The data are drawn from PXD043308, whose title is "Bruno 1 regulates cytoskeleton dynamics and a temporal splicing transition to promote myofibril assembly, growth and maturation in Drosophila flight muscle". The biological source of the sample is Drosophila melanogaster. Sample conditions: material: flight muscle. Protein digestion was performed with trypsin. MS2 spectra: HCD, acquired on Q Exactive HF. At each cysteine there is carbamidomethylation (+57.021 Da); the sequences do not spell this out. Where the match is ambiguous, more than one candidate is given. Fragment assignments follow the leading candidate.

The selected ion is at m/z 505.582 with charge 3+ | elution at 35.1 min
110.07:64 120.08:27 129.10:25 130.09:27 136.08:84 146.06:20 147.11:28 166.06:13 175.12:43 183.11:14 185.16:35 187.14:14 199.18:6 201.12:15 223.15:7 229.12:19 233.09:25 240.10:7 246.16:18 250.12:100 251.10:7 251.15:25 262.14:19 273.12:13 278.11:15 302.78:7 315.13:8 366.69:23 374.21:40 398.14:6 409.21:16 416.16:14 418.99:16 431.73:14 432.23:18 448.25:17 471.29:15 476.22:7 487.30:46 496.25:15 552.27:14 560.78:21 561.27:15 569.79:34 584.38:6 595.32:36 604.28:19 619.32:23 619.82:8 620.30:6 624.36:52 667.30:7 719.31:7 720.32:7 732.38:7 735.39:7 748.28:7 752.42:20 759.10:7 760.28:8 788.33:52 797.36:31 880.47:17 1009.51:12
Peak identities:
- y1, 175.12
- y2, 246.16
- y3, 374.21
- y4, 487.30
- y5, 624.36
- y6, 752.42
- y7, 880.47
- y8, 1009.51
- y9²⁺, 569.79
- y10²⁺, 619.32
- b2, 278.11
- y6-NH3, 735.39
- y7-NH3²⁺, 432.23
- y8-H2O²⁺, 496.25
- y9-H2O²⁺, 560.78
- y9-NH3²⁺, 561.27
- a2, 250.12
- int. VE-CO, 201.12
- int. HL-CO, 223.15
- int. VE, 229.12
- int. HL, 251.15
- immonium H, 110.07
- immonium Y, 136.08
Rank 1: NYVEEQQHLQAR [confident, 99%]
Calculated monoisotopic mass: 1513.7274 Da
Bonds covered: 10 of 11
From protein: Ubiquinol-cytochrome c reductase complex assembly factor 5 (sloth1, Q9W3T5)
Taxon: Drosophila melanogaster
Measured neutral mass: 1513.724 Da